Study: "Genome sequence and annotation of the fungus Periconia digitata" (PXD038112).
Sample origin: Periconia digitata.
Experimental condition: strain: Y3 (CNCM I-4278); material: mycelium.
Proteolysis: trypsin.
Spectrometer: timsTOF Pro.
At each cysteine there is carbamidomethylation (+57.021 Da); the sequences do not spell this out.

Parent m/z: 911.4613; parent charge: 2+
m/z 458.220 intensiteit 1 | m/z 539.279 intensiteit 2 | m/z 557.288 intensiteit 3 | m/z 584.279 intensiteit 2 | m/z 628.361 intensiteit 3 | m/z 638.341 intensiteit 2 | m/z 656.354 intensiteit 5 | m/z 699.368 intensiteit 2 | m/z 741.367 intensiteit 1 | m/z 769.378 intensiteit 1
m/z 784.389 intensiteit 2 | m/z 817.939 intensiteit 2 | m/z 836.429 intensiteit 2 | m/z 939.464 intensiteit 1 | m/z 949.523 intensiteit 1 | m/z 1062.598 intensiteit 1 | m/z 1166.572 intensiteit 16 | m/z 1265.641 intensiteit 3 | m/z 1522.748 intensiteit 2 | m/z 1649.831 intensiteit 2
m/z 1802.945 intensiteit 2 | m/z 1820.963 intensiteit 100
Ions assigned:
ion	m/z
y5	584.279
y7 +TV	784.389
y11	1166.572
y12 +V	1265.641
y16	1649.831
b5	458.220
b6 +V	557.288
b7 +V	656.354
b10 +PDA	939.464
b6-H2O	539.279
b7-H2O	638.341
a7	628.361
What it could be:
  ATIGDVVPDAVTVGQDHK | 90%
Calculated mass: 1820.9268 Da; Mass error: -10.3 ppm; Bonds covered: 7 of 17; Protein match: PH domain-containing protein (PDIGIT_LOCUS1095, A0A9W4U303); Protein positions: 658-675; Order not shown by the fragments: A1-T2, I3-D5, P8-A10, T12-V13, G14-K18